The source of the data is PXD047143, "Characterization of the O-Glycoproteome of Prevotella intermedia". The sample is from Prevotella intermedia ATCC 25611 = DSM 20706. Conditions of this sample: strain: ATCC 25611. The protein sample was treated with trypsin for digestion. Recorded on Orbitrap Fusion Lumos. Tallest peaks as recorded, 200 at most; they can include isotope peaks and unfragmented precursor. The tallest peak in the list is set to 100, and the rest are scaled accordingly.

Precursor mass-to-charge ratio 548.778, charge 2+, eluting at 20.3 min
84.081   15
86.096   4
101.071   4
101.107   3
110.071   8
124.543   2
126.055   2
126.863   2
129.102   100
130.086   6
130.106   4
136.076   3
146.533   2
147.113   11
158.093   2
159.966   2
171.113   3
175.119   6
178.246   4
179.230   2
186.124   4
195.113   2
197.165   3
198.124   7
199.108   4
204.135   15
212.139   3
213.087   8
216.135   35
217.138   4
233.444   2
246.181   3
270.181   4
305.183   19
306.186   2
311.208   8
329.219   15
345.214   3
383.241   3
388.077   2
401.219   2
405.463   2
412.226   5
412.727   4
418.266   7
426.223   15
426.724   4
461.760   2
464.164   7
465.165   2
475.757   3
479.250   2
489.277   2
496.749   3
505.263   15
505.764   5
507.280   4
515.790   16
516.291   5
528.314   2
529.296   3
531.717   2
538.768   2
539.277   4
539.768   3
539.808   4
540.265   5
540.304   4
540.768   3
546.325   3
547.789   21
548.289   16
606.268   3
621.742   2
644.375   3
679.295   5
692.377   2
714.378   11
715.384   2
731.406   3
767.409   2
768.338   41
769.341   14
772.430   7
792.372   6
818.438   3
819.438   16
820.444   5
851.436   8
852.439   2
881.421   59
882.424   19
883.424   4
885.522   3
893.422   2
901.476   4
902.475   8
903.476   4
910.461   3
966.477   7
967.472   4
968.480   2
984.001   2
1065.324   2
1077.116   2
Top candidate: SKIC(cys)QITGK, probability 0.90
Explained intensity: 61% | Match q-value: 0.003 | From protein: Large ribosomal subunit protein bL28 (rpmB, A0A2G8I208) | Residues: 2-10 | Organism: Prevotella intermedia | Observed mass: 1095.541 Da
Identified fragments:
- 84.081: immonium K-NH3
- 86.096: immonium L/I
- 101.071: immonium Q
- 101.107: immonium K
- 129.102: y(1)-H2O
- 130.086: y(1)-NH3
- 130.106: y(1)-H2O isotope
- 147.113: y(1)
- 186.124: y(2)-H2O
- 198.124: b(2)-H2O
- 199.108: b(2)-NH3
- 204.135: y(2)
- 216.135: b(2)
- 217.138: b(2) isotope
- 305.183: y(3)
- 306.186: y(3) isotope
- 311.208: b(3)-H2O
- 329.219: b(3)
- 418.266: y(4)
- 464.164: internal IC(cys)Q
- 465.165: internal IC(cys)Q isotope
- 496.749: y(8)-NH3 2+
- 505.263: y(8) 2+
- 505.764: y(8) 2+ isotope
- 528.314: y(5)-H2O
- 529.296: y(5)-NH3
- 539.768: parent-H2O 2+
- 540.265: parent-NH3 2+
- 540.768: parent-NH3 2+ isotope
- 546.325: y(5)
- 679.295: b(5)
- 768.338: y(6)
- 769.341: y(6) isotope
- 792.372: b(6)
- 881.421: y(7)
- 882.424: y(7) isotope
- 883.424: y(7) 2nd isotope
- 893.422: b(7)